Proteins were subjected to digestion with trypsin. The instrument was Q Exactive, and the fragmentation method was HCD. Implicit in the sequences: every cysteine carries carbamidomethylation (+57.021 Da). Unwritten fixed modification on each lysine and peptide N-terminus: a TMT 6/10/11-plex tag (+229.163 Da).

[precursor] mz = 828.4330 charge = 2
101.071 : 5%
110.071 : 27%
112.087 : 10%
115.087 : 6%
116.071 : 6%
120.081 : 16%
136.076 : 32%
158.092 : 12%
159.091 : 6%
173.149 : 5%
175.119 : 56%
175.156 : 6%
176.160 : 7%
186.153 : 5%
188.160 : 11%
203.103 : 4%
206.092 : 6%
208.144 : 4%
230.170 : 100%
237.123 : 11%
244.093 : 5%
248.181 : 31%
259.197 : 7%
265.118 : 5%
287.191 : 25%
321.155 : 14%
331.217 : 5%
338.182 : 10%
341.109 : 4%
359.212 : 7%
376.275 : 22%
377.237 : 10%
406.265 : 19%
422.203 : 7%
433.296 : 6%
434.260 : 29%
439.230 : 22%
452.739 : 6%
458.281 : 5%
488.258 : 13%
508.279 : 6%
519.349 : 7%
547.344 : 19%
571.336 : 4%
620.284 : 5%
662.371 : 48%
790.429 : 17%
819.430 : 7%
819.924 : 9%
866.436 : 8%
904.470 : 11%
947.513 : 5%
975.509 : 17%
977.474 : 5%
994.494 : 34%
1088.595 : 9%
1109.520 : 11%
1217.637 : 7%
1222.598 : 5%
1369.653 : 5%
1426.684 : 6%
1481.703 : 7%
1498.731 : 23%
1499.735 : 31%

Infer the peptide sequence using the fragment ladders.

At charge 2+, a precursor m/z of 828.4330 gives a neutral mass of 1654.851 Da.

Take water plus a proton (19.018) as the start and read the y series from the C-terminus:
y1 175.119: +156.101 = R
y2 338.182: +163.063 = Y
y3 439.230: +101.048 = T
y? 866.436: +427.206 = unidentified residues
y? 994.494: +128.058 = Q
y? 1109.520: +115.026 = D
y? 1222.598: +113.078 = L/I
Delta (MH+ - last y): 433.26 = a gap, perhaps F + G, after taking off the terminal +229.16

From the N-terminus, the b series, with one proton (1.007) as its origin:
b1 287.191: +286.184 = G with the terminal +229.16
b2 434.260: +147.069 = F
b3 547.344: +113.084 = L/I
b4 662.371: +115.027 = D
b5 790.429: +128.058 = Q
b6 904.470: +114.041 = N
b7 975.509: +71.039 = A
b8 1088.595: +113.086 = L/I
b9 1217.637: +129.042 = E
Spacing between the final b ion and MH+ minus water: 420.21 = unidentified residues

The spectrum is assigned to GFIDQNALETYR, calculated mass 1654.852 Da. The steps do not tell L from I, so the letters chosen there are not shown by the ladders.

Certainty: very high, 99%
Fragment assignments:
175.119 y1
338.182 y2
439.230 y3
866.436 y7
994.494 y8
1109.520 y9
1222.598 y10
287.191 b1
434.260 b2
547.344 b3
662.371 b4
790.429 b5
904.470 b6
975.509 b7
1088.595 b8
1217.637 b9
158.092 y1-NH3
321.155 y2-NH3
422.203 y3-NH3
977.474 y8-NH3
259.197 a1
406.265 a2
519.349 a3
947.513 a7
819.430 precursor-H2O^2+
819.924 precursor-NH3^2+
237.123 internal-TY-CO
244.093 internal-DQ
265.118 internal-TY
101.071 imm. Q
112.087 imm. R-NH3
120.081 imm. F
136.076 imm. Y
230.170 cleaved tag